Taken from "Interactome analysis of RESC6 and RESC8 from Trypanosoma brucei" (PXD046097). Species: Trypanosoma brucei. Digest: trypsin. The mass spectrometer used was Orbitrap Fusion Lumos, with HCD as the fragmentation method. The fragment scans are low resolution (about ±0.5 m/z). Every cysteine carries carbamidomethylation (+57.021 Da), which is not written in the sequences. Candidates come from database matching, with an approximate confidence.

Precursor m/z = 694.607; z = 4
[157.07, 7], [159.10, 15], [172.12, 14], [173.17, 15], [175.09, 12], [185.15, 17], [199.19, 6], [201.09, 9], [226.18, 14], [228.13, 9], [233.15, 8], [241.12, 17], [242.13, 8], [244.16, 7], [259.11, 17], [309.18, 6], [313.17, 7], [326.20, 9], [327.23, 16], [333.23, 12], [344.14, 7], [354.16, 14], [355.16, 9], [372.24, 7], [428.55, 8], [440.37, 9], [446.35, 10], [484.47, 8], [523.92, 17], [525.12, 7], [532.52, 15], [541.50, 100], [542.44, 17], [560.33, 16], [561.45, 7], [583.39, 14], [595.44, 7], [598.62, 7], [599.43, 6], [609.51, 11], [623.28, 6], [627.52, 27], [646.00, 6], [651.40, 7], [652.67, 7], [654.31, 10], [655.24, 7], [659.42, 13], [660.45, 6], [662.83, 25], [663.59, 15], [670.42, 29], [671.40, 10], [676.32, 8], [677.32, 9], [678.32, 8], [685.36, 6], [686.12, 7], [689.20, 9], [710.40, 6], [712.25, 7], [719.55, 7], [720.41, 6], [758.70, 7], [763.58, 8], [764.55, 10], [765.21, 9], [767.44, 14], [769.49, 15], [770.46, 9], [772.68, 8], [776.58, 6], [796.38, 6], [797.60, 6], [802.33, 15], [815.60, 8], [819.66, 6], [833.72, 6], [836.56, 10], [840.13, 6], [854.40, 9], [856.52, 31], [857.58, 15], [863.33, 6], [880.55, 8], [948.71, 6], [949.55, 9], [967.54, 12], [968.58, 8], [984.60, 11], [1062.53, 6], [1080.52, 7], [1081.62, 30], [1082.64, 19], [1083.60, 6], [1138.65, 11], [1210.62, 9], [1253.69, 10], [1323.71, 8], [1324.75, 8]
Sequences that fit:
1. GNSLIGTTHGAELSLAGDPQSVSHLSAR | secure
Modifications: none
Monoisotopic mass: 2774.3947 Da
Explained intensity: 43%
Bond coverage: 16 of 27
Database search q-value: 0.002
Species: Trypanosoma brucei
Order not shown by the fragments: G1-N2, I5-E12, L13-S14, G17-D18, S26-A27
Ions assigned: 175.09 = y1; 333.23 = y3; 446.35 = y4; 583.39 = y5; 670.42 = y6; 769.49 = y7; 856.52 = y8; 984.60 = y9; 1081.62 = y10; 541.50 = y10++; 1253.69 = y12; 627.52 = y12++; 1324.75 = y13; 719.55 = y14++; 819.66 = y16++; 802.33 = y24+++; 172.12 = b2; 259.11 = b3; 372.24 = b4; 1138.65 = b12; 967.54 = y9-NH3; 241.12 = b3-H2O; 354.16 = b4-H2O; 671.40 = y6 isotope; 770.46 = y7 isotope; 857.58 = y8 isotope; 968.58 = y9-NH3 isotope; 1082.64 = y10 isotope